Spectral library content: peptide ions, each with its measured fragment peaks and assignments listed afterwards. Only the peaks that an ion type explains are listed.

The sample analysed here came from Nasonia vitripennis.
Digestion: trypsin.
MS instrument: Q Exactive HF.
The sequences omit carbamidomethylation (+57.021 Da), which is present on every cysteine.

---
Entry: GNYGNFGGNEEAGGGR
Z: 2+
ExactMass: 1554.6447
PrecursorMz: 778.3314
mz: [1221.527, 1050.457, 903.392, 846.368, 789.352, 546.261, 489.164, 417.220, 346.181, 335.133, 175.118, 172.071, 136.075]
intensity: [34, 54, 100, 15, 11, 8, 8, 13, 15, 9, 13, 12, 50]
ann: ["y13", "y11", "y10", "y9", "y8", "y6", "b5-NH3", "y5", "y4", "b3", "y1", "b2", "immonium Y"]
Estimated confidence: 0.99